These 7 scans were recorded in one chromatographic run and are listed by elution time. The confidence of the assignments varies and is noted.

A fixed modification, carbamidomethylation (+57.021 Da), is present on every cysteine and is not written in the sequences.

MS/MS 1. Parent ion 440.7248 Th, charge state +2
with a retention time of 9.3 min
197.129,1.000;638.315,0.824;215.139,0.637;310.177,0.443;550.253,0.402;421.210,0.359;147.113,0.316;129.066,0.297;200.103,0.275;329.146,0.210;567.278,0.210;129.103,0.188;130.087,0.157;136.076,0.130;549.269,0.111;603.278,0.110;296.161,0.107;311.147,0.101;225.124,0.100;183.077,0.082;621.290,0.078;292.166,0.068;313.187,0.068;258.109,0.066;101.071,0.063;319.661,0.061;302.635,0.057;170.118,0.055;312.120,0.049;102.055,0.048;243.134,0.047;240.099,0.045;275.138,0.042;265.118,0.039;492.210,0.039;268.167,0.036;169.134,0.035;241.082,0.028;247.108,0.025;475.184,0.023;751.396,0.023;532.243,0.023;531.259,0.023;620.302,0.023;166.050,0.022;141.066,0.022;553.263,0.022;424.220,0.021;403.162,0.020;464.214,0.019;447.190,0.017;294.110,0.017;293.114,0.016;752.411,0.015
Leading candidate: EIAQEYK 90%
Explained intensity: 73%
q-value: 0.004
From protein: Histone H3 (PF3D7_0617900, C6KT19)
Precursor neutral mass: 879.435 Da
Stretches of unproven order: Q4-E5
Assigned peaks: 147.113 (y1) | 310.177 (y2) | 567.278 (y4) | 638.315 (y5) | 319.661 (y5^2) | 751.396 (y6) | 243.134 (b2) | 129.103 (y1-H2O) | 130.087 (y1-NH3) | 292.166 (y2-H2O) | 421.210 (y3-H2O) | 549.269 (y4-H2O) | 550.253 (y4-NH3) | 275.138 (y4-H2O^2) | 620.302 (y5-H2O) | 621.290 (y5-NH3) | 311.147 (y5-NH3^2) | 225.124 (b2-H2O) | 296.161 (b3-H2O) | 424.220 (b4-H2O) | 553.263 (b5-H2O) | 102.055 (a1) | 215.139 (a2) | 200.103 (AQ internal) | 240.099 (QE-H2O internal) | 258.109 (QE internal) | 265.118 (EY-CO internal) | 293.114 (EY internal) | 313.187 (IAQ internal) | 329.146 (AQE internal) | 492.210 (AQEY internal) | 101.071 (imm Q) | 136.076 (imm Y)

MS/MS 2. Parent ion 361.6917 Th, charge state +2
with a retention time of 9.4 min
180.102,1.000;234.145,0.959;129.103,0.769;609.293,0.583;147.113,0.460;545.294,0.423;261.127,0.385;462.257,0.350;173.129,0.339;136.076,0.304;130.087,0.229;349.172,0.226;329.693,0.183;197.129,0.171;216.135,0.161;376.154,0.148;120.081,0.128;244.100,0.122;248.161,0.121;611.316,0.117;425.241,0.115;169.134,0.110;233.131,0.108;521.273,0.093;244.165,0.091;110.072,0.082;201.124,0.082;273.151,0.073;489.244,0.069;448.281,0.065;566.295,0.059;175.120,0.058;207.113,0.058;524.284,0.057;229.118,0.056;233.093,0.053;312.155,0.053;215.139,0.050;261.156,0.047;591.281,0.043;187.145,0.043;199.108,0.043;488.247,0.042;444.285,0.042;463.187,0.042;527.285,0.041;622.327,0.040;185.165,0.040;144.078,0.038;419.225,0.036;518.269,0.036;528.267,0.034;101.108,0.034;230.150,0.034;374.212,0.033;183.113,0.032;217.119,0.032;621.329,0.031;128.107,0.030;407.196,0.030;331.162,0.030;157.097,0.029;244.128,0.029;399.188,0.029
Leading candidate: no reliable match
Precursor neutral mass: 721.369 Da

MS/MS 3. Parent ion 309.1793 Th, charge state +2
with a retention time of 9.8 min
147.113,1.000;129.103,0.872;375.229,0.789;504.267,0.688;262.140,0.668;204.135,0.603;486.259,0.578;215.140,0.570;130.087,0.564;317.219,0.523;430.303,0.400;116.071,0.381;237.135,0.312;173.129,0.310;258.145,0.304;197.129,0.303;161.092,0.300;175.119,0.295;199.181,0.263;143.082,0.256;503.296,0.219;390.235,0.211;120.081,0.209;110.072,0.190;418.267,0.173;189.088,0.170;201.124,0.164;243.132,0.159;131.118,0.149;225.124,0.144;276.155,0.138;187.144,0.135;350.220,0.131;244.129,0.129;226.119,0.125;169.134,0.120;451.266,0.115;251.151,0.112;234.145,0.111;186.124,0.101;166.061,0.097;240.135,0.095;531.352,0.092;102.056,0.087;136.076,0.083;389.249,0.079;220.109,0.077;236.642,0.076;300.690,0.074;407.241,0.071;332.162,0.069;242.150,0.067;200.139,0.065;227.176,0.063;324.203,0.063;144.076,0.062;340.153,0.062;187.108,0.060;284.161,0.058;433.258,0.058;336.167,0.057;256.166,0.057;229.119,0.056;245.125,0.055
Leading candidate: none found
Precursor neutral mass: 616.344 Da

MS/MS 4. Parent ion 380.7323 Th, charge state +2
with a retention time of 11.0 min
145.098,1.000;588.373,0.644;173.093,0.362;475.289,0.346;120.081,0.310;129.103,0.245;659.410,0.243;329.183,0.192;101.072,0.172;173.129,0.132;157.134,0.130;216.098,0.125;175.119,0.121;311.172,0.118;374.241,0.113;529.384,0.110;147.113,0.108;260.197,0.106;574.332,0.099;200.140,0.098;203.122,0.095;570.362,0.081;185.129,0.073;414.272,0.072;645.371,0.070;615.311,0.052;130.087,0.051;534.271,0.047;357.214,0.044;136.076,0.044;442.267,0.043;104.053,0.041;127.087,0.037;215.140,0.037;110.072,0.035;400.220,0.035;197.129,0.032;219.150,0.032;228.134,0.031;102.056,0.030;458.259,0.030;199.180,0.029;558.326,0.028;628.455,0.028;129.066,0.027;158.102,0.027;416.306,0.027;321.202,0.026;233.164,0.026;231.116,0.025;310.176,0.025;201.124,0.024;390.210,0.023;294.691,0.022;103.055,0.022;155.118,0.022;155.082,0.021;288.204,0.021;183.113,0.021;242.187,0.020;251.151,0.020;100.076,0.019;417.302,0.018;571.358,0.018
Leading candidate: TALTNIK 95%
Explained intensity: 69%
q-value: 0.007
From protein: ATP synthase-associated protein, putative (PF3D7_0620100, C6KT41)
Precursor neutral mass: 759.450 Da
Stretches of unproven order: none
Assigned peaks: 147.113 (y1) | 260.197 (y2) | 374.241 (y3) | 475.289 (y4) | 588.373 (y5) | 294.691 (y5^2) | 659.410 (y6) | 173.093 (b2) | 129.103 (y1-H2O) | 130.087 (y1-NH3) | 242.187 (y2-H2O) | 357.214 (y3-NH3) | 458.259 (y4-NH3) | 570.362 (y5-H2O) | 321.202 (y6-H2O^2) | 155.082 (b2-H2O) | 145.098 (a2) | 157.134 (AL-CO internal) | 185.129 (AL internal) | 197.129 (LT-H2O internal) | 200.140 (NI-CO internal) | 215.140 (LT internal) | 216.098 (TN internal) | 228.134 (NI internal) | 311.172 (LTN-H2O internal) | 329.183 (LTN internal) | 400.220 (ALTN internal) | 442.267 (LTNI internal)

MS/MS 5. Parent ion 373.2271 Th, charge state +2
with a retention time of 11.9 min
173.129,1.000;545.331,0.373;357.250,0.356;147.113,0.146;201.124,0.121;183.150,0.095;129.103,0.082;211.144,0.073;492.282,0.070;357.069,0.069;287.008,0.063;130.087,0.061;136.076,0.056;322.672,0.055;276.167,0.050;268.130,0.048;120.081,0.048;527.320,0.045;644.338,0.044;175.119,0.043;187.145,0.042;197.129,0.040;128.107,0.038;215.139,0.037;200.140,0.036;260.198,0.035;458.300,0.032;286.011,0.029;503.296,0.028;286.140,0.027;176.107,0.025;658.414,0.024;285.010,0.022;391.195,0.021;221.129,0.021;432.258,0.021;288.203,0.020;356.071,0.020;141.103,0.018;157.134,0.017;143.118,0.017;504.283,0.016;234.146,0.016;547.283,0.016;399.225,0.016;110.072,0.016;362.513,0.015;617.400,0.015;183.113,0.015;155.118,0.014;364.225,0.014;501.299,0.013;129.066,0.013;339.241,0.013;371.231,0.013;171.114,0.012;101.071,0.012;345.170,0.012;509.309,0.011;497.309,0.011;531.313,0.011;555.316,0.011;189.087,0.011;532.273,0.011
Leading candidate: SLSTPIK 95%
Explained intensity: 69%
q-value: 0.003
From protein: 60 kDa chaperonin (PF3D7_1232100, Q8I0V3)
Precursor neutral mass: 744.440 Da
Stretches of unproven order: none
Assigned peaks: 147.113 (y1) | 260.198 (y2) | 357.250 (y3) | 458.300 (y4) | 545.331 (y5) | 658.414 (y6) | 201.124 (b2) | 129.103 (y1-H2O) | 130.087 (y1-NH3) | 339.241 (y3-H2O) | 527.320 (y5-H2O) | 183.113 (b2-H2O) | 173.129 (a2) | 364.225 (precursor-H2O^2) | 183.150 (PI-CO internal) | 189.087 (ST internal) | 211.144 (PI internal) | 268.130 (STP-H2O internal) | 286.140 (STP internal) | 399.225 (LSTP internal)

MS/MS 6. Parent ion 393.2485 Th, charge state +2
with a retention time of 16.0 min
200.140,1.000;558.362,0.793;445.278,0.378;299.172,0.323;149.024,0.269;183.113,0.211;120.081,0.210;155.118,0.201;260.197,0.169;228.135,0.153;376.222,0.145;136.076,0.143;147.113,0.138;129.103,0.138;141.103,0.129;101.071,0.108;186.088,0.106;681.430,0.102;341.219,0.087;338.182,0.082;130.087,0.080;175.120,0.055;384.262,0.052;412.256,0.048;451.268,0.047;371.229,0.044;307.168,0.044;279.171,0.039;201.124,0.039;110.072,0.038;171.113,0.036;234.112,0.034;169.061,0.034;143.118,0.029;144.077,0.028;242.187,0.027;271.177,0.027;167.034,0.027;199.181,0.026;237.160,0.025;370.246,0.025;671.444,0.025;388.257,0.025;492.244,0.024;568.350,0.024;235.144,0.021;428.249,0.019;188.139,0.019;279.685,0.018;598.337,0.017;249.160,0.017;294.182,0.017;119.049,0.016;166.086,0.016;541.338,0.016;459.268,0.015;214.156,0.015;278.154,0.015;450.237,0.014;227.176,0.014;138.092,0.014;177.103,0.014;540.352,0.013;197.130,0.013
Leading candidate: NILGQIK 95%
Explained intensity: 63%
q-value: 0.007
From protein: 26S proteasome regulatory subunit RPN2, putative (PF3D7_1466300, Q8IKH3)
Precursor neutral mass: 784.482 Da
Stretches of unproven order: none
Assigned peaks: 147.113 (y1) | 260.197 (y2) | 388.257 (y3) | 445.278 (y4) | 558.362 (y5) | 279.685 (y5^2) | 671.444 (y6) | 228.135 (b2) | 341.219 (b3) | 129.103 (y1-H2O) | 130.087 (y1-NH3) | 242.187 (y2-H2O) | 370.246 (y3-H2O) | 371.229 (y3-NH3) | 428.249 (y4-NH3) | 541.338 (y5-NH3) | 200.140 (a2) | 143.118 (LG-CO internal) | 171.113 (LG internal) | 186.088 (GQ internal) | 199.181 (IL-CO internal) | 227.176 (IL internal) | 299.172 (LGQ internal) | 412.256 (ILGQ internal) | 101.071 (imm Q)

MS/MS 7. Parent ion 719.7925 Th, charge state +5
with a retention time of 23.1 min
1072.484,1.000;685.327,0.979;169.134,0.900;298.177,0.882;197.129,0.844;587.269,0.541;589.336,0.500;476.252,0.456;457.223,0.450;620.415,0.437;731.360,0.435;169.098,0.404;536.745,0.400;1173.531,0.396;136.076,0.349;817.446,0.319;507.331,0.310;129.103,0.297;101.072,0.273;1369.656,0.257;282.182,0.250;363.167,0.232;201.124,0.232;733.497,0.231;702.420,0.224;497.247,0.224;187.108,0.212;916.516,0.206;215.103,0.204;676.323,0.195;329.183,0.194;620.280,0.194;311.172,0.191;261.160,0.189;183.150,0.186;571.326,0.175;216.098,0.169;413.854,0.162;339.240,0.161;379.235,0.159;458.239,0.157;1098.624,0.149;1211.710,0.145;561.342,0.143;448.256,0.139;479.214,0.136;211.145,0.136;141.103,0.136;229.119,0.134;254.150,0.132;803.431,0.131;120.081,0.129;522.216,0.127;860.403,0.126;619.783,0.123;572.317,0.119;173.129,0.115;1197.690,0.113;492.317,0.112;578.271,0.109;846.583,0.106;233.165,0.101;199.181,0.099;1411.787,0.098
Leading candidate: ISQFLIDVVDSYIIKPIPALPVTPDEPHHNNI 90%
Explained intensity: 83%
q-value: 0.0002
From protein: Gamete antigen 27/25 (PF3D7_1302100, Q8IEU2)
Precursor neutral mass: 3593.926 Da
Stretches of unproven order: I1-S2, V9-L20, P21-V22, P24-D25, P27-H28, H29-I32
Assigned peaks: 497.247 (y4) | 731.360 (y6) | 860.403 (y7) | 1072.484 (y9) | 536.745 (y9^2) | 1173.531 (y10) | 587.269 (y10^2) | 1369.656 (y12) | 685.327 (y12^2) | 457.223 (y12^3) | 201.124 (b2) | 329.183 (b3) | 476.252 (b4) | 589.336 (b5) | 702.420 (b6) | 817.446 (b7) | 916.516 (b8) | 1211.710 (b22^2) | 229.119 (y2-NH3) | 479.214 (y8-H2O^2) | 676.323 (y12-H2O^2) | 311.172 (b3-H2O) | 458.239 (b4-H2O) | 571.326 (b5-H2O) | 173.129 (a2) | 448.256 (a4) | 561.342 (a5) | 141.103 (PA-CO internal) | 169.098 (PA internal) | 169.134 (PV-CO internal) | 183.150 (PI-CO internal) | 187.108 (DV-CO internal) | 197.129 (PV internal) | 211.145 (PI internal) | 215.103 (DV internal) | 216.098 (SQ internal) | 233.165 (FL-CO internal) | 261.160 (FL internal) | 282.182 (IPA internal) | 298.177 (PVT internal) | 339.240 (IKP internal) | 363.167 (SQF internal) | 379.235 (PIPA internal) | 492.317 (PIPAL internal) | 101.072 (imm Q) | 120.081 (imm F) | 136.076 (imm Y)

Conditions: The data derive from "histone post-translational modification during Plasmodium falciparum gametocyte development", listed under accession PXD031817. The material is from Plasmodium falciparum 3D7. Saponin-released gametocytes lysed in Triton buffer; histones acid-extracted (0.25 M HCl), TCA-precipitated, separated by SDS-PAGE, three gel slices digested with trypsin, chymotrypsin or elastase; NanoAcquity nanoLC coupled to Q Exactive Plus Orbitrap MS/MS. Sample details: strain: 3D7; material: gametocytes; extract: acid-extracted histones, in-gel digest. Digestion protease: trypsin. Acquisition instrument: Q Exactive Plus.